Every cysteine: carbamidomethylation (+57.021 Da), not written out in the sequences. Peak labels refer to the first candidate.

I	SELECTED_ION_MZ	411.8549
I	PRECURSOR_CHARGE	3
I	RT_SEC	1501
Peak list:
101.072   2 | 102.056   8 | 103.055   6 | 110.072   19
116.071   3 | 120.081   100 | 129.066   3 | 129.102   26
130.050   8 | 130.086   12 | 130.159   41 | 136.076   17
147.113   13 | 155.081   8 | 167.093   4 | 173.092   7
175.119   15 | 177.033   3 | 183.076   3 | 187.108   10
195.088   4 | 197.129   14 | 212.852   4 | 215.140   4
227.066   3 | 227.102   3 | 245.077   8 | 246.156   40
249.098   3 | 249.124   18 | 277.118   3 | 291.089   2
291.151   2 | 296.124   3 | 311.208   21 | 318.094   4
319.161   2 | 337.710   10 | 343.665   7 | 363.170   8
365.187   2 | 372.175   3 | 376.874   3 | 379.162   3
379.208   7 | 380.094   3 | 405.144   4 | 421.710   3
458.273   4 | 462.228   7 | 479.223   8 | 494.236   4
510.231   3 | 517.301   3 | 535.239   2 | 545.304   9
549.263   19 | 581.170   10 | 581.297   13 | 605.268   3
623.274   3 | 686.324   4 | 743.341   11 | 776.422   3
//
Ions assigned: {"imm(F)": 120.081, "y2": 246.156, "y5": 549.263, "imm(H)": 110.072, "a2": 249.124, "y1": 175.119, "y7": 743.341, "y9^2+": 479.223, "int ED": 245.077, "y7-H2O^2+": 363.170, "imm(E)": 102.056, "y6^2+": 343.665, "y4": 462.228, "int GH-CO": 167.093, "y6": 686.324, "int GH": 195.088, "y8^2+": 421.710, "y7^2+": 372.175, "b2": 277.118, "int ED-H2O": 227.066}
Proposed sequence: FEDVGHSTDAR
Match confidence: 0.99
Not ruled out: none
Formula: C51H76N16O20
Theoretical neutral mass: 1232.5422 Da
Error: +0.6 ppm
Backbone bonds with an ion: 8 of 10
Neutral mass: 1232.543 Da
Residues the ladder does not order: F1-E2, T8-D9

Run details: This sample is of Homo sapiens origin. Sample conditions: material: bladder tissue; method: LC-MS/MS, Q Exactive HF. These are HCD spectra.